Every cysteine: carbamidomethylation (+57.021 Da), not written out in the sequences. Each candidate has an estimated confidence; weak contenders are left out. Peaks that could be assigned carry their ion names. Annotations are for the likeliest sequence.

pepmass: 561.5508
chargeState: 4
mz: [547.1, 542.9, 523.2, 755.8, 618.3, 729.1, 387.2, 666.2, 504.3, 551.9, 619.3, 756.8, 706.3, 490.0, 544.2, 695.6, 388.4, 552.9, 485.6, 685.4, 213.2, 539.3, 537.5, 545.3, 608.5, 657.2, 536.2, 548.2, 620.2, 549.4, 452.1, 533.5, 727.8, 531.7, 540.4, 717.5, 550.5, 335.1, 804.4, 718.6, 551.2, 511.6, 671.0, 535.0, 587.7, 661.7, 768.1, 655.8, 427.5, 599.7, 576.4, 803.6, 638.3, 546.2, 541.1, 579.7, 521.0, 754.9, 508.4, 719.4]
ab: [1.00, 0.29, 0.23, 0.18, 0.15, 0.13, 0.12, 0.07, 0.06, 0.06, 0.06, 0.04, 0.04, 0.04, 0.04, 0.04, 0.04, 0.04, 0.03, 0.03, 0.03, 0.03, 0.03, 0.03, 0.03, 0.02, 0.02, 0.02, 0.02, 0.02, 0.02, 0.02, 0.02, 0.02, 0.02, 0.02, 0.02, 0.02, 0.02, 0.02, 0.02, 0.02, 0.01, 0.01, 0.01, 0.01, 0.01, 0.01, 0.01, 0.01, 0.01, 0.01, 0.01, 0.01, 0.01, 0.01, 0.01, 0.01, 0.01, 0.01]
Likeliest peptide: no confident match

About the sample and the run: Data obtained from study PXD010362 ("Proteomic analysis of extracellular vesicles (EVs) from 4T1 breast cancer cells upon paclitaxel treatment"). The analysed material came from Mus musculus. Sample details: strain: 4T1; material: extracellular vesicles; treatment: paclitaxel; time: 72 h; medium: EV-depleted medium with 5% FBS. The instrument was LTQ Orbitrap Elite. Expect fragment mass errors of up to 0.5 m/z.